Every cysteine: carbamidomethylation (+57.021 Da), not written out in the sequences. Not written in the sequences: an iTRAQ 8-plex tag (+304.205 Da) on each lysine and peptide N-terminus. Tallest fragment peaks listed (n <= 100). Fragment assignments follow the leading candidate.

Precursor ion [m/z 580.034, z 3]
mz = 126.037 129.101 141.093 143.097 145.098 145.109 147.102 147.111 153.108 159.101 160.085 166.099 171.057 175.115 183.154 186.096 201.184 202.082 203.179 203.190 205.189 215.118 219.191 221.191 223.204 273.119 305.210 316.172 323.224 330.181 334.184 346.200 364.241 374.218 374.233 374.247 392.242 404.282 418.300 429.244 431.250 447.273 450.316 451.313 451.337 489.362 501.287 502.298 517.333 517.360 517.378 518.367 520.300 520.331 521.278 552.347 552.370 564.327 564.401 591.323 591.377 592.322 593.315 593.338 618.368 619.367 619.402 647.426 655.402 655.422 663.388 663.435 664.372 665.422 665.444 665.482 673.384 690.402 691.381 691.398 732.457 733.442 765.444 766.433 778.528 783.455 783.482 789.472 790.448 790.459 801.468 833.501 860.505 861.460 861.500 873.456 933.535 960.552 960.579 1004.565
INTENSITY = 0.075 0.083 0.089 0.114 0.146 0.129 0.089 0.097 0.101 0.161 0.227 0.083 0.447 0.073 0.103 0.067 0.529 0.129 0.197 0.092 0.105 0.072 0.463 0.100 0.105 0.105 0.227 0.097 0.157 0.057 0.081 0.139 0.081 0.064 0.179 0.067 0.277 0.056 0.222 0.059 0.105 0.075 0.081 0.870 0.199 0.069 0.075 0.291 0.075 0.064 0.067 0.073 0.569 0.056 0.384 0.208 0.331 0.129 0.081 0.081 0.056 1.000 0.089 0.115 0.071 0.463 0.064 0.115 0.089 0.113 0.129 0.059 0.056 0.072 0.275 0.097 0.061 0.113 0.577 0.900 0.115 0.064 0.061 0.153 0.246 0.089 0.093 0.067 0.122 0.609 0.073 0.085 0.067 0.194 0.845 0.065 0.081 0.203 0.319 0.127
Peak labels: y1 451.313 | y2 552.370 | y3 665.444 | y4 778.528 | b1 392.242 | b2 521.278 | b3 592.322 | b4 691.398 | b5 790.459 | b6 861.500 | b7 960.579 | y10-17(2+) 665.422 | b4-18 673.384 | a3 564.327 | a6 833.501 | intact tag 305.210
Top candidate: SEAVVAVLLTK (very strong)
Elemental formula: C65[13C]14H140N18[15N]2O22 | Calculated monoisotopic mass: 1737.0861 Da | Bonds covered: 10 of 10 | From protein: Fatty acid synthase (Fasn, P19096) | Taxon: Mus musculus | Order taken from the database: none

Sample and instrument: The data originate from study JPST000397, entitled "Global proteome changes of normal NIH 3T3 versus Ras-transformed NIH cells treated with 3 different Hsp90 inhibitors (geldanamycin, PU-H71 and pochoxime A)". The sample was sourced from Mus musculus. The sample: material: cultured fibroblast cells; time: 24 h treatment; medium: DMEM with 10% fetal bovine serum; mixed in run: normal NIH-3T3 and Ras-transformed NIH-3T3 cells treated with vehicle (DMSO), geldanamycin, PU-H71 or pochoxime A. Peptides were produced with trypsin as the protease. Analysis was carried out on TripleTOF 5600.